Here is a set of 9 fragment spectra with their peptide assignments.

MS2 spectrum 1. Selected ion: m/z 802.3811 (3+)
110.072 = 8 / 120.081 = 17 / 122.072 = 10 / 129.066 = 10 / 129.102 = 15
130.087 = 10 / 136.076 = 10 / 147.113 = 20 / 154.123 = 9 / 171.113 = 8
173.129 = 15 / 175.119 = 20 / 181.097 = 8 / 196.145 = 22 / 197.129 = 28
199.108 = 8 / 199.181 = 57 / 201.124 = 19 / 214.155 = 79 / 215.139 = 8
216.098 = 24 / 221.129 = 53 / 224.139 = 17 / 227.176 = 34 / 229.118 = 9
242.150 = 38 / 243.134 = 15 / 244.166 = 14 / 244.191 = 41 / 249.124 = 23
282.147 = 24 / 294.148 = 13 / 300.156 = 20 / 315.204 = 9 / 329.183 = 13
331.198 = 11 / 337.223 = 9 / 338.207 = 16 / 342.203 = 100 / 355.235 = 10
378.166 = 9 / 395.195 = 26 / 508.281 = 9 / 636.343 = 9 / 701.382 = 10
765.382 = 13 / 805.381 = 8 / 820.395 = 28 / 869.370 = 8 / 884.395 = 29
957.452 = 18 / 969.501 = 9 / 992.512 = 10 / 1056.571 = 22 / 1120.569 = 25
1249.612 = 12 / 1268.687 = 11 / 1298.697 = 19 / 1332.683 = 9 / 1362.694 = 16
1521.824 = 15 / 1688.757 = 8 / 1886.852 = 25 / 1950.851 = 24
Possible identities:
#1 LLDLPTTVETADDHPQM[+15.9949]YSSR: 90%
Chemical formula: C102H161N27O38S | Mass error: -0.1 ppm | Share of listed intensity explained: 32% | Bond coverage: 5 of 20 | Measured neutral mass: 2404.121 Da
Labelled peaks: [(110.072, "imm H"), (136.076, "imm Y"), (175.119, "y1"), (199.181, "a2"), (227.176, "b2"), (282.147, "PTT-18 internal"), (300.156, "PTT internal"), (342.203, "b3"), (820.395, "y7-64"), (884.395, "y7"), (957.452, "y8-64"), (1688.757, "y15-64"), (1886.852, "y17-64"), (1950.851, "y17")]

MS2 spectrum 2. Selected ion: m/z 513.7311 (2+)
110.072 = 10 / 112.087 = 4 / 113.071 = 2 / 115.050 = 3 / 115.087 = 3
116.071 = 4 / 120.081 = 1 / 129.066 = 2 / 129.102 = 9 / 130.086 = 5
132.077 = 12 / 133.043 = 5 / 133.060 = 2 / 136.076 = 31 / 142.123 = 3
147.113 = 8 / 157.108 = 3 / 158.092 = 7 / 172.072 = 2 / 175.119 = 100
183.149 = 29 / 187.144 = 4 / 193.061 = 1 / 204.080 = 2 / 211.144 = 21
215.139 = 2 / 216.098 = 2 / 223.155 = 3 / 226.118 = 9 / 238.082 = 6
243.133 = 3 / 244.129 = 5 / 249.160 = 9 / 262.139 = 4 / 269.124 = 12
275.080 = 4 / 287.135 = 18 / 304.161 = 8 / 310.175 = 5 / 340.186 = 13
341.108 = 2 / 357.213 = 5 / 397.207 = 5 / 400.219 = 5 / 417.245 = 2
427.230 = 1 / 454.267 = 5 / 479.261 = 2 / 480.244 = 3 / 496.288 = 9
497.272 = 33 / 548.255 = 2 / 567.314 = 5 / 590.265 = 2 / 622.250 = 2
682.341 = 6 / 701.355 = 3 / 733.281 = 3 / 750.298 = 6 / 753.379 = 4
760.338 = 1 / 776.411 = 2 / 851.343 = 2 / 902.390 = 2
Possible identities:
#1 YLQDNMDK: 90%
Chemical formula: C43H67N11O16S | Mass error: -1.1 ppm | Share of listed intensity explained: 17% | Bond coverage: 4 of 7 | Measured neutral mass: 1025.448 Da
Labelled peaks: [(129.102, "y1-18"), (130.086, "y1-17"), (136.076, "imm Y"), (147.113, "y1"), (244.129, "y2-18"), (249.160, "a2"), (262.139, "y2"), (622.250, "y5"), (733.281, "y6-17"), (750.298, "y6")]

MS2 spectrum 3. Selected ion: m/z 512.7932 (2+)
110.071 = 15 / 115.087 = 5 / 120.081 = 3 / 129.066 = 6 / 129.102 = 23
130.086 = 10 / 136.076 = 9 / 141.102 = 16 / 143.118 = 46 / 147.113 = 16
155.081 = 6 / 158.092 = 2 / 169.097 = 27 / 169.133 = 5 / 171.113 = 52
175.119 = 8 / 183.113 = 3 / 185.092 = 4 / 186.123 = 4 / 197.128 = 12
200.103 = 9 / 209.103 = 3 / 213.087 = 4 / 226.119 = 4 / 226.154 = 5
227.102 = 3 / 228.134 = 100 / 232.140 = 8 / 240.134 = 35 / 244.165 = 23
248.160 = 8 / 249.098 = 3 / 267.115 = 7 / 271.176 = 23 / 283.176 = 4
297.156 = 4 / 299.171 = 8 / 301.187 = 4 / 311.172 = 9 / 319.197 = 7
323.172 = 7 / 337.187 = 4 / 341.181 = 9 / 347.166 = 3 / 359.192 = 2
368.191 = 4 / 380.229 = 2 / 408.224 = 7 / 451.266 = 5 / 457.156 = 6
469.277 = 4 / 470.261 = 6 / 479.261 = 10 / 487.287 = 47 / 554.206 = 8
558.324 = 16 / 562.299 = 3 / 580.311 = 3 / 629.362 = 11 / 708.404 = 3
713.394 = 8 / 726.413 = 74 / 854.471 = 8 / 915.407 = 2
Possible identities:
#1 VAGAPAAPAATK: 99%
Chemical formula: C45H77N13O14 | Mass error: +0.5 ppm | Share of listed intensity explained: 76% | Bond coverage: 9 of 11 | From protein: THO complex subunit 2 (LOC118263305, A0A9R0CW04) | Position in protein: 1192-1203 | Measured neutral mass: 1023.572 Da
Labelled peaks: [(129.066, "AG internal"), (129.102, "y1-18"), (130.086, "y1-17"), (141.102, "AP-28 internal"), (143.118, "a2"), (147.113, "y1"), (169.097, "AP internal"), (171.113, "b2"), (200.103, "AGA internal"), (226.119, "GAP internal"), (228.134, "b3"), (240.134, "APA internal"), (248.160, "y2"), (271.176, "a4"), (297.156, "AGAP internal"), (299.171, "b4"), (301.187, "y3-18"), (311.172, "APAA internal"), (319.197, "y3"), (337.187, "PAAP internal"), (341.181, "PAAT internal"), (408.224, "PAAPA internal"), (469.277, "y5-18"), (470.261, "y5-17"), (479.261, "PAAPAA internal"), (487.287, "y5"), (558.324, "y6"), (629.362, "y7"), (708.404, "y8-18"), (726.413, "y8"), (854.471, "y10")]

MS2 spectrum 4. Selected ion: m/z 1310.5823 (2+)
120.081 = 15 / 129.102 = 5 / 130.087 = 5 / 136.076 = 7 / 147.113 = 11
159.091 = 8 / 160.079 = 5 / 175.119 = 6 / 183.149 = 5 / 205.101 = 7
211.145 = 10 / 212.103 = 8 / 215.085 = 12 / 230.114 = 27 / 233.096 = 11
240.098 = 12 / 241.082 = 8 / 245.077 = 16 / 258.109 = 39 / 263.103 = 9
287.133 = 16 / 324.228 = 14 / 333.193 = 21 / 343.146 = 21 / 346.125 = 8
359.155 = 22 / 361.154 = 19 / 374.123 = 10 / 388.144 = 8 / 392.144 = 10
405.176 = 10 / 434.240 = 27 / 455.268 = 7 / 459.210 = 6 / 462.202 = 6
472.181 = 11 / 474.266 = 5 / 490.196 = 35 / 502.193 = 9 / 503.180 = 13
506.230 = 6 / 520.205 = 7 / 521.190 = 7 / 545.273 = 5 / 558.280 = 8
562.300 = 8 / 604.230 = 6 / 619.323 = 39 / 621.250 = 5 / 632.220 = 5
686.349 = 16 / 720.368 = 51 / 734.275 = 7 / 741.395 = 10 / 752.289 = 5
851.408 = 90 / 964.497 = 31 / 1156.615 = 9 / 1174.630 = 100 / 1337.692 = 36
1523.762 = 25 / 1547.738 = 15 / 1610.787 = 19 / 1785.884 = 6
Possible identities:
#1 MTQEFDEESGEYPLIMTGQTWK: 99%
Chemical formula: C115H170N26O40S2 | Mass error: -0.3 ppm | Share of listed intensity explained: 85% | Bond coverage: 16 of 21 | Measured neutral mass: 2619.150 Da
Labelled peaks: [(120.081, "imm F"), (129.102, "y1-18"), (130.087, "y1-17"), (136.076, "imm Y"), (147.113, "y1"), (159.091, "imm W"), (183.149, "PL-28 internal"), (205.101, "a2"), (211.145, "PL internal"), (212.103, "TQ-18 internal"), (215.085, "b2-18"), (230.114, "TQ internal"), (233.096, "b2"), (240.098, "QE-18 internal"), (245.077, "DE internal"), (258.109, "QE internal"), (263.103, "FD internal"), (287.133, "TGQ internal"), (324.228, "PLI internal"), (333.193, "y2"), (343.146, "b3-18"), (346.125, "EES internal"), (359.155, "TQE internal"), (361.154, "b3"), (374.123, "DEE internal"), (392.144, "EFD internal"), (405.176, "QEF internal"), (434.240, "y3"), (455.268, "PLIM internal"), (462.202, "a4"), (490.196, "b4"), (520.205, "QEFD internal"), (521.190, "EFDE internal"), (545.273, "y4-17"), (562.300, "y4"), (619.323, "y5"), (720.368, "y6"), (734.275, "b6-18"), (752.289, "b6"), (851.408, "y7"), (964.497, "y8"), (1156.615, "y10-18"), (1174.630, "y10"), (1337.692, "y11"), (1523.762, "y13"), (1610.787, "y14")]

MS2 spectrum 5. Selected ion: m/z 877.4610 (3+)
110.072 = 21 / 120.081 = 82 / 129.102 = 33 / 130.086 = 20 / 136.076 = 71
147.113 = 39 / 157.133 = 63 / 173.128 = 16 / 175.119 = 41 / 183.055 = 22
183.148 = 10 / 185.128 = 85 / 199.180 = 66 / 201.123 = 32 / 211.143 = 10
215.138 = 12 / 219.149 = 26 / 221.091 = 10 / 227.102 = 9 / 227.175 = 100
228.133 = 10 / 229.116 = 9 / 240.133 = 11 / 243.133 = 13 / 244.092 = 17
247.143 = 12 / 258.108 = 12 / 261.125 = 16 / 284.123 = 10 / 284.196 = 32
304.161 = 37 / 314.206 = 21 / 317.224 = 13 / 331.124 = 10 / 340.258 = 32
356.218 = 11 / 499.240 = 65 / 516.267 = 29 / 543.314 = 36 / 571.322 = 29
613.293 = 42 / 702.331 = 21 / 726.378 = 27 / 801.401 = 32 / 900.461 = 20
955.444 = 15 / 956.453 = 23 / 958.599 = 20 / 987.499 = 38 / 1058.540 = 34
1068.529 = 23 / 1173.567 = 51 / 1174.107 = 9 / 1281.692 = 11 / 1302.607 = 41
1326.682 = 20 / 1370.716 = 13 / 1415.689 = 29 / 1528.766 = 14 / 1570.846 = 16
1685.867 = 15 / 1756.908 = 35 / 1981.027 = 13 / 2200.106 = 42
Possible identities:
#1 AIVFSDQLADSISEVRDQLPEGLK: 90%
Chemical formula: C115H188N30O40 | Mass error: +0.5 ppm | Share of listed intensity explained: 30% | Bond coverage: 9 of 23 | Measured neutral mass: 2629.361 Da
Labelled peaks: [(120.081, "imm F"), (129.102, "y1-18"), (130.086, "y1-17"), (147.113, "y1"), (157.133, "a2"), (185.128, "b2"), (284.123, "PEG internal"), (284.196, "b3"), (331.124, "SDQ internal"), (543.314, "y5"), (1370.716, "y12"), (1570.846, "y14"), (1685.867, "y15"), (1756.908, "y16"), (1981.027, "y18-17"), (2200.106, "y20")]

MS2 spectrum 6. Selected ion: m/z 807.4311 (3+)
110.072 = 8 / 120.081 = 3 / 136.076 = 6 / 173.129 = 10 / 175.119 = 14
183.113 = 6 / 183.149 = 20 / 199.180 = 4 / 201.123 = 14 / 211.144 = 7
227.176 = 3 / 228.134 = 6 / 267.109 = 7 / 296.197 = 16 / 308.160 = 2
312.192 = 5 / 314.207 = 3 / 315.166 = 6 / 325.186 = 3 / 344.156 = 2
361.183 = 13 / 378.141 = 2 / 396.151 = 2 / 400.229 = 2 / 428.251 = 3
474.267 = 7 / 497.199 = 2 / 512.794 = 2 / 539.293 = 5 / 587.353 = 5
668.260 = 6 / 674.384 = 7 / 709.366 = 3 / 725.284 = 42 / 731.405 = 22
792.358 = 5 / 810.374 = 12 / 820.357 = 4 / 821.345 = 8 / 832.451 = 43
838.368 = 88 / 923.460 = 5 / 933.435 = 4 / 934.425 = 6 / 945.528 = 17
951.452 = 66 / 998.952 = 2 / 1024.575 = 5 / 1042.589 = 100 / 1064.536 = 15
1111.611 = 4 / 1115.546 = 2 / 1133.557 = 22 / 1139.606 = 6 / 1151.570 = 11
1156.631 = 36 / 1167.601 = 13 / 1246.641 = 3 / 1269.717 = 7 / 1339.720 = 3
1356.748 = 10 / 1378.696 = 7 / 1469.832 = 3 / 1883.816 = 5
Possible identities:
#1 HEETGNGLIISLNPITGSLIGER: 99%
Chemical formula: C104H174N30O36 | Mass error: +0.3 ppm | Share of listed intensity explained: 93% | Bond coverage: 19 of 22 | Measured neutral mass: 2419.271 Da
Labelled peaks: [(110.072, "imm H"), (173.129, "IS-28 internal"), (175.119, "y1"), (183.113, "IS-18 internal"), (183.149, "PI-28 internal"), (199.180, "LI-28 internal"), (201.123, "IS internal"), (211.144, "PI internal"), (227.176, "LI internal"), (228.134, "LN internal"), (267.109, "b2"), (296.197, "IIS-18 internal"), (312.192, "PIT internal"), (314.207, "IIS internal"), (315.166, "SLN internal"), (325.186, "LNP internal"), (344.156, "y3-17"), (361.183, "y3"), (378.141, "b3-18"), (396.151, "b3"), (428.251, "ISLN internal"), (474.267, "y4"), (497.199, "b4"), (512.794, "y10-18^2+"), (587.353, "y5"), (668.260, "b6"), (674.384, "y6"), (725.284, "b7"), (731.405, "y7"), (810.374, "a8"), (820.357, "b8-18"), (821.345, "b8-17"), (832.451, "y8"), (838.368, "b8"), (923.460, "a9"), (933.435, "b9-18"), (934.425, "b9-17"), (945.528, "y9"), (951.452, "b9"), (1024.575, "y10-18"), (1042.589, "y10"), (1064.536, "b10"), (1133.557, "b11-18"), (1139.606, "y11-17"), (1151.570, "b11"), (1156.631, "y11"), (1246.641, "b12-18"), (1269.717, "y12"), (1339.720, "y13-17"), (1356.748, "y13"), (1378.696, "b13"), (1469.832, "y14")]

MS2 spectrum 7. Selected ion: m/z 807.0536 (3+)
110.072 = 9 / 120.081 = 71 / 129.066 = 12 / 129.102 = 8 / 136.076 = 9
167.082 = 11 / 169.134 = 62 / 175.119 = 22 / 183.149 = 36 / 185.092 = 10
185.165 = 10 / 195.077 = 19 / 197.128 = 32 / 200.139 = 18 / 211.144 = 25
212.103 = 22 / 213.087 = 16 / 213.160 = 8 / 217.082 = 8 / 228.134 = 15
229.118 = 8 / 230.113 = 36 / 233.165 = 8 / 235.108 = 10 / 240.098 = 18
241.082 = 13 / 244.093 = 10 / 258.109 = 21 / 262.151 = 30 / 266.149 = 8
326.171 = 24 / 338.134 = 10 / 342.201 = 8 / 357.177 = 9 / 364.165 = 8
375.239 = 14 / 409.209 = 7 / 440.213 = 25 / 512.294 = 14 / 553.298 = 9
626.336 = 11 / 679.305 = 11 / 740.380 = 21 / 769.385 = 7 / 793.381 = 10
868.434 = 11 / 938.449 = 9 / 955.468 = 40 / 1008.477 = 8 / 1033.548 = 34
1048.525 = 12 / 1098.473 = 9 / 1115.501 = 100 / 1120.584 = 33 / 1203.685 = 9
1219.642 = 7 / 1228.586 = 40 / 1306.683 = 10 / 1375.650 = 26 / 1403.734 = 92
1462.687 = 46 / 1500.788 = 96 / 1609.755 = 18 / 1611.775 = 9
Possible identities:
#1 QEPVENLFSFIC[+57.0215]SQNNHISR: 99%
Chemical formula: C104H159N31O34S | Mass error: +0.1 ppm | Share of listed intensity explained: 59% | Bond coverage: 14 of 19 | Measured neutral mass: 2418.139 Da
Labelled peaks: [(110.072, "imm H"), (120.081, "imm F"), (169.134, "PV-28 internal"), (175.119, "y1"), (197.128, "PV internal"), (200.139, "NL-28 internal"), (228.134, "NL internal"), (229.118, "VE internal"), (230.113, "a2"), (235.108, "FS internal"), (240.098, "b2-18"), (241.082, "b2-17"), (244.093, "EN internal"), (258.109, "b2"), (262.151, "y2"), (326.171, "EPV internal"), (338.134, "b3-17"), (357.177, "ENL internal"), (375.239, "y3"), (440.213, "PVEN internal"), (512.294, "y4"), (553.298, "PVENL internal"), (626.336, "y5"), (679.305, "b6-18"), (740.380, "y6"), (868.434, "y7"), (938.449, "y8-17"), (955.468, "y8"), (1098.473, "y9-17"), (1115.501, "y9"), (1228.586, "y10"), (1375.650, "y11"), (1462.687, "y12"), (1609.755, "y13")]

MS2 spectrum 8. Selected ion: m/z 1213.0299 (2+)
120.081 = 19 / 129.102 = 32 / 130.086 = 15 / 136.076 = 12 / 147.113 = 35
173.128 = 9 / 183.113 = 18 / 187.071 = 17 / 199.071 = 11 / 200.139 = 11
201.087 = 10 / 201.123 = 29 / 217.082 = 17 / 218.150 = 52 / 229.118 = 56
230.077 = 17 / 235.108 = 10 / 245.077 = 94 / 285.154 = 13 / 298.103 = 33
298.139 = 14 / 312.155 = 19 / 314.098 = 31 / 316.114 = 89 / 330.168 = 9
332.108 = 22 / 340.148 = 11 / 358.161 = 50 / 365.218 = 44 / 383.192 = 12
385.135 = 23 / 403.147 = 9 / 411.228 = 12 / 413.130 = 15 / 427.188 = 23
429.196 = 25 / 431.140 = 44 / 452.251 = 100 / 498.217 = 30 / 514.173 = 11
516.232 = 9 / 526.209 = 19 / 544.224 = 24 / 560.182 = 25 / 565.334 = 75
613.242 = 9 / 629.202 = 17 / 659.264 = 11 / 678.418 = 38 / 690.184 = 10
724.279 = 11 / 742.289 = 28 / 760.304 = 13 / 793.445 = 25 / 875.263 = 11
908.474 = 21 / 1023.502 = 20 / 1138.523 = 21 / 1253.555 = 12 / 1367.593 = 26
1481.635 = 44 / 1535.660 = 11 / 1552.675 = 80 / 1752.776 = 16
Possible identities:
#1 IDEADESIANNDDDDDILSFAK: 99%
Chemical formula: C100H153N25O45 | Mass error: +0.0 ppm | Share of listed intensity explained: 82% | Bond coverage: 20 of 21 | Measured neutral mass: 2424.045 Da
Labelled peaks: [(120.081, "imm F"), (129.102, "y1-18"), (130.086, "y1-17"), (147.113, "y1"), (187.071, "AD internal"), (199.071, "ES-18 internal"), (200.139, "y2-18"), (201.087, "EA internal"), (201.123, "a2"), (217.082, "ES internal"), (218.150, "y2"), (229.118, "b2"), (230.077, "ND internal"), (235.108, "SF internal"), (245.077, "DE internal"), (298.103, "DEA-18 internal"), (314.098, "DES-18 internal"), (316.114, "DEA internal"), (330.168, "a3"), (332.108, "DES internal"), (340.148, "b3-18"), (358.161, "b3"), (365.218, "y3"), (403.147, "ADES internal"), (429.196, "b4"), (431.140, "DEAD internal"), (452.251, "y4"), (516.232, "a5"), (526.209, "b5-18"), (544.224, "b5"), (565.334, "y5"), (678.418, "y6"), (742.289, "b7-18"), (760.304, "b7"), (793.445, "y7"), (908.474, "y8"), (1023.502, "y9"), (1138.523, "y10"), (1253.555, "y11"), (1367.593, "y12"), (1481.635, "y13"), (1535.660, "y14-17"), (1552.675, "y14"), (1752.776, "y16")]

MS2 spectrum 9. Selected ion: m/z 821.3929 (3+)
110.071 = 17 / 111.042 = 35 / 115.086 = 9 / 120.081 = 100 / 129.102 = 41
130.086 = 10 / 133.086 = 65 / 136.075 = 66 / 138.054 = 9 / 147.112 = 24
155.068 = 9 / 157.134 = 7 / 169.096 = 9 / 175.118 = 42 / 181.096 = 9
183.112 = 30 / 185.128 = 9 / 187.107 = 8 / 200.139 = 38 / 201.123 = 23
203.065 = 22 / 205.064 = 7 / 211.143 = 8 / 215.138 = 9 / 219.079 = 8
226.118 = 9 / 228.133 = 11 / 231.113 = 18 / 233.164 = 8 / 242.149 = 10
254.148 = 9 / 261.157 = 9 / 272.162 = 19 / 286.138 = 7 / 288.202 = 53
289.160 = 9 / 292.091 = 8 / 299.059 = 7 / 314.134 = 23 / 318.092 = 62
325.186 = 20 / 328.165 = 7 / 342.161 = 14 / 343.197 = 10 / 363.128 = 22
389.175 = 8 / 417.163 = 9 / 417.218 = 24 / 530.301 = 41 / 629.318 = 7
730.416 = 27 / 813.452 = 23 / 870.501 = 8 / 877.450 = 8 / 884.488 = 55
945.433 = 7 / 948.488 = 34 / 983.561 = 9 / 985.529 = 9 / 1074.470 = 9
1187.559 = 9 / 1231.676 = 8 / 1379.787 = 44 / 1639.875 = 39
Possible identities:
#1 SDDVAGM[+15.9949]LQYAFTVAM[+15.9949]SLLQNR: 90%
Chemical formula: C105H168N28O36S2 | Mass error: -2.0 ppm | Share of listed intensity explained: 42% | Bond coverage: 10 of 21 | From protein: 26S proteasome non-ATPase regulatory subunit 1 (LOC118267453, A0A2H1W0Q6) | Position in protein: 169-190 | Measured neutral mass: 2461.157 Da
Labelled peaks: [(120.081, "imm F"), (136.075, "imm Y"), (175.118, "y1"), (203.065, "b2"), (228.133, "VAG internal"), (286.138, "DVA internal"), (289.160, "y2"), (318.092, "b3"), (417.163, "b4"), (417.218, "y3"), (530.301, "y4"), (730.416, "y6"), (813.452, "y7-64"), (877.450, "y7"), (884.488, "y8-64"), (948.488, "y8"), (983.561, "y9-64"), (1231.676, "y11-64")]

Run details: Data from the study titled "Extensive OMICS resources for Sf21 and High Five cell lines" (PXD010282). Species in the dataset: Spodoptera frugiperda and Trichoplusia ni. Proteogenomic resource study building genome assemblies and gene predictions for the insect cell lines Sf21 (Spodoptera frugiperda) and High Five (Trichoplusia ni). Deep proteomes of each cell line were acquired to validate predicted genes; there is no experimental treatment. Enzymatic digestion was performed using trypsin. Fragment m/z values are singly charged equivalents where a charge could be assigned, and as recorded otherwise.